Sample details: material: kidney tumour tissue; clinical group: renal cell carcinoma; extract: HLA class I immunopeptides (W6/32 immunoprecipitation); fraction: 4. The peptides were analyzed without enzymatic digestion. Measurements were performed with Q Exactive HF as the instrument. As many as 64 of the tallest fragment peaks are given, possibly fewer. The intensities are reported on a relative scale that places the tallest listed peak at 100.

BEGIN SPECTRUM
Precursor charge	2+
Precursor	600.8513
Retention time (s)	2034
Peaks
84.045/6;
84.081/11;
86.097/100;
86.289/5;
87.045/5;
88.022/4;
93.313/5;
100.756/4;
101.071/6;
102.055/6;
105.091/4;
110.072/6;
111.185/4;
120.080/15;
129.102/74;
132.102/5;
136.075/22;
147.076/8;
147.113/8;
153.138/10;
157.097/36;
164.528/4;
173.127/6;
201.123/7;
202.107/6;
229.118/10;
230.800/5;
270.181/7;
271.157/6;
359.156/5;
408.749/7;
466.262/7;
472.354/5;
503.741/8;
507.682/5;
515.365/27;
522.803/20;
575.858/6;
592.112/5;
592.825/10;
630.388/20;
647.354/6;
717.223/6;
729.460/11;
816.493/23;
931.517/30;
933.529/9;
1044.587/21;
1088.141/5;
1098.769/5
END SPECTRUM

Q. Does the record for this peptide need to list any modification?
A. No, nothing to report.

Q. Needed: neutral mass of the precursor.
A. 1199.688 Da, from (m/z − 1.00728) × 2.

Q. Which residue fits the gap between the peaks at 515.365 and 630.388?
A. A difference of 115.023 is observed; it matches aspartate (D), residue mass 115.027.

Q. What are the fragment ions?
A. K-17 immonium at 84.081, L/I immonium at 86.097, a2 at 129.102, y1 at 147.113, b2 at 157.097, LD-28 internal at 201.123, LD internal at 229.118, b3 at 270.181, y7^2 at 408.749, y8^2 at 466.262, y4 at 515.365, y9^2 at 522.803, y5 at 630.388, y6 at 729.460, y7 at 816.493, y8 at 931.517

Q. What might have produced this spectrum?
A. GVLDSVDVRLK (high)

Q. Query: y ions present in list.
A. y1, y4, y5, y6, y7, y8 and y9.